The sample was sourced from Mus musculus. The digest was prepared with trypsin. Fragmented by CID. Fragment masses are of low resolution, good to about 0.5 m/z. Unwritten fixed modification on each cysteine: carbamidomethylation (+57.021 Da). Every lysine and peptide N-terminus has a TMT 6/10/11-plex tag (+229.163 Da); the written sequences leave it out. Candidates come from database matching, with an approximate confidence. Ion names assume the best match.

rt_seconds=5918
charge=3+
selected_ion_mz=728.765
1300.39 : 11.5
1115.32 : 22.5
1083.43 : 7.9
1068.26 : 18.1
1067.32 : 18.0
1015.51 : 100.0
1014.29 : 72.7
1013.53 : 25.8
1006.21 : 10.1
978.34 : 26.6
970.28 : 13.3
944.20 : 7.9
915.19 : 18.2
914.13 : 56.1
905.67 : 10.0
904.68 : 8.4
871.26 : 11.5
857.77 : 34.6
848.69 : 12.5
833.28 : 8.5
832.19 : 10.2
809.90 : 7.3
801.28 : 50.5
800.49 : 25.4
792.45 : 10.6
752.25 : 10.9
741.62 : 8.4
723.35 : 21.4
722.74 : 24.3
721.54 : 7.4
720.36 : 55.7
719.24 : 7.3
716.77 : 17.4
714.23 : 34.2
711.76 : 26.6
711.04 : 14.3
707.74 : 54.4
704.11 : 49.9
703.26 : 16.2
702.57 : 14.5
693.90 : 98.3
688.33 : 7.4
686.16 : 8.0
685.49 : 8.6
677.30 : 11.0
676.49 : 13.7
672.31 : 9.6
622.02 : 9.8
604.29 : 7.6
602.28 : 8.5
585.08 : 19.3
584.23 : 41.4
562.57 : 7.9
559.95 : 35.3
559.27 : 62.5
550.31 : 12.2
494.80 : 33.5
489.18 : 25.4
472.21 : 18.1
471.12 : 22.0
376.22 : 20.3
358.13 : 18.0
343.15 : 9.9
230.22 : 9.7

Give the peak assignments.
{"y1 +K": 376.22, "y2 +L": 489.18, "y3 +I": 602.28, "y4 +T": 703.26, "y5 +E": 832.19, "y6²⁺ +R": 494.80, "y7²⁺ +E": 559.27, "y9²⁺ +WE": 716.77, "y11²⁺ +PA": 801.28, "y12²⁺ +L": 857.77, "y13²⁺ +L": 914.13, "b1 +Q": 358.13, "b2 +L": 471.12, "b3 +L": 584.23, "b7": 1067.32, "b10²⁺ +ERE": 741.62, "y7-H2O²⁺": 550.31, "b5 or y10²⁺": 752.25, "b12²⁺ or y12-H2O²⁺": 848.69, "prec-H2O³⁺": 722.74, "b3 isotope": 585.08}

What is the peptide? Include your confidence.
QLLPAWEERETILK
Certainty: very strong, 99%
Alternatives: none close